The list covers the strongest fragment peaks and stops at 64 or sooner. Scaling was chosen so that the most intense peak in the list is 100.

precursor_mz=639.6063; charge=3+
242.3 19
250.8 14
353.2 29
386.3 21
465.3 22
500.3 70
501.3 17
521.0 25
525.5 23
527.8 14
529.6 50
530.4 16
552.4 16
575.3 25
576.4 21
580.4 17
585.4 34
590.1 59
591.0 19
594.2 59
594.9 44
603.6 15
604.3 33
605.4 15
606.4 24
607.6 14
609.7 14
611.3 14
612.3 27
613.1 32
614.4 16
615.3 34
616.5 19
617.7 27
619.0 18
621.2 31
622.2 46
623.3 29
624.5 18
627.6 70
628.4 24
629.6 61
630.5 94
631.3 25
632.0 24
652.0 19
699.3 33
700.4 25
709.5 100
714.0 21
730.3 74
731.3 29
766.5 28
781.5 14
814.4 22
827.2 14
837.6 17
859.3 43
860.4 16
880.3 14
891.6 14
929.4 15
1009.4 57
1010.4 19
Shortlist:
  TRQPSEDDEEDDPLDR	secure
Monoisotopic mass: 1915.8032 Da
Precursor error: -3.2 ppm
Intensity explained: 38%
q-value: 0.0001
Measured neutral mass: 1915.797 Da
Order taken from the database: T1-Q3, S5-E6, P13-R16
Fragment annotation: 242.3 b4++ | 250.8 y4++ | 465.3 b4-H2O or b8++ | 500.3 y4 | 501.3 y4 isotope | 529.6 b9++ | 552.4 y9++ | 585.4 b10-H2O++ | 594.2 b10++ | 609.7 y10++ | 615.3 y5 | 652.0 b11++ | 699.3 b6 | 709.5 b12++ | 730.3 y6 | 731.3 y6 isotope | 766.5 y13++ | 814.4 b7 or b14++ | 859.3 y7 | 860.4 y7 isotope | 929.4 b8

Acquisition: The specimen is from Magallana gigas. Proteins were cut into peptides with trypsin. The spectra were recorded with CID fragmentation. The fragment scans are low resolution (about ±0.5 m/z).